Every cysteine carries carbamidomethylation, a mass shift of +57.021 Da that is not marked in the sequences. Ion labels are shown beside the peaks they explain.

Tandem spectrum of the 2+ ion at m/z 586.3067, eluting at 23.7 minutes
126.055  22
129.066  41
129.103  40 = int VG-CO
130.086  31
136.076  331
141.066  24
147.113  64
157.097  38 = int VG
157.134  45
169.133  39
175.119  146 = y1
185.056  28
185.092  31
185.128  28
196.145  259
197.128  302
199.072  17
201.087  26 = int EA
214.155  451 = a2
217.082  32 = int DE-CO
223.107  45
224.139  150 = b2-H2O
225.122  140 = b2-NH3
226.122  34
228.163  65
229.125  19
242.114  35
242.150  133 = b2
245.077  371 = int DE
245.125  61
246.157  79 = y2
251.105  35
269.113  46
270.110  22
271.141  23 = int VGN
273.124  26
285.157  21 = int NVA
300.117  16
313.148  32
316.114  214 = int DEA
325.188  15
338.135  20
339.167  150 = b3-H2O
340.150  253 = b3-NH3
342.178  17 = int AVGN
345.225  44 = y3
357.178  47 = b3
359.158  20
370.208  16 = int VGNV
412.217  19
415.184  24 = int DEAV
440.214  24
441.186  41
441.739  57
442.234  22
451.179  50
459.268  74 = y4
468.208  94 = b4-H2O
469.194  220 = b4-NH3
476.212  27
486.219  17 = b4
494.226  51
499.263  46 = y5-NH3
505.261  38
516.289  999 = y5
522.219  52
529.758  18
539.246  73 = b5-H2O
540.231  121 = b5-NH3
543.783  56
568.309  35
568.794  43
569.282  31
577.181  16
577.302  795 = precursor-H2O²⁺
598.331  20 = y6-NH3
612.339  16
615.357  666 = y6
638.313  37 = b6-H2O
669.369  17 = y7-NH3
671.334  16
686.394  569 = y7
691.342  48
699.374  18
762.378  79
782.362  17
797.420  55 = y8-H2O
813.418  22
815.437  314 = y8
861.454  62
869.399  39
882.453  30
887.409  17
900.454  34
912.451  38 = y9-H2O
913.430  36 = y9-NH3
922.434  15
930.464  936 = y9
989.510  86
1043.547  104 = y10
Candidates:
  QLDEAVGNVAR (99%)
Theoretical neutral mass: 1170.5993 Da | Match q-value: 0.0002

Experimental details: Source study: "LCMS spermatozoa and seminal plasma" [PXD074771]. The sample derives from Equus caballus. Sample conditions: material: spermatozoa (semen pellet). Digestion protease: trypsin. Fragmentation by HCD; spectra measured on Q Exactive HF.